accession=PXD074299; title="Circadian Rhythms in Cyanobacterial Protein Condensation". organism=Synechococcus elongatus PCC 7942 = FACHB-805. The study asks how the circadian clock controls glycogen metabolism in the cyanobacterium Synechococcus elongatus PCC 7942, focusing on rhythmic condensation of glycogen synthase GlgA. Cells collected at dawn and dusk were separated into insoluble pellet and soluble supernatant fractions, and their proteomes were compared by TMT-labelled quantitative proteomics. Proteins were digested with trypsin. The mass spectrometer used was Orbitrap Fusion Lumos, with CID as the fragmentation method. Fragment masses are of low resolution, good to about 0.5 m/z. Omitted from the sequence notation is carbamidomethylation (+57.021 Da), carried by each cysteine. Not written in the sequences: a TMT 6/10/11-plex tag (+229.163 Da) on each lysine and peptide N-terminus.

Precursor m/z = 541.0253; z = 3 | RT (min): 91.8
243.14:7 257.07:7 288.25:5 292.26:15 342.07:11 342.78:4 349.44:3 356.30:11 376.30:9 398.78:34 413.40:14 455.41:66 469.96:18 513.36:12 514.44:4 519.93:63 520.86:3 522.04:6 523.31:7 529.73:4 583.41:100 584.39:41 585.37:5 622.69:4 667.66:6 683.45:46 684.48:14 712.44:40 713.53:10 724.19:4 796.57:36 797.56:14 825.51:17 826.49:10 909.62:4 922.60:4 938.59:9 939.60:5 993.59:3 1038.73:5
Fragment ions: 288.25 is y2 +IR, 583.41 is y5 +PVV, 292.26 is y5^2+, 712.44 is y6 +E, 825.51 is y7 +I, 413.40 is y7^2+, 938.59 is y8 +I, 469.96 is y8^2+, 683.45 is b4, 796.57 is b5 +I, 398.78 is b5^2+, 909.62 is b6 +I, 455.41 is b6^2+, 1038.73 is b7 +E, 667.66 is b10^2+ +PVV, 724.19 is b11^2+ +I, 684.48 is b4 13C, 713.53 is y6 13C, 797.56 is b5 13C, 826.49 is y7 13C, 939.60 is y8 13C
Best candidate: LQLVIIEPVVIR, firm, 99%
Calculated mass: 1620.0541 Da
Error: -0.0 ppm
Intensity explained: 69%
Bond coverage: 6 of 11
From protein: DNA-directed RNA polymerase subunit beta' (rpoC2, Q31N15)
Species: Synechococcus elongatus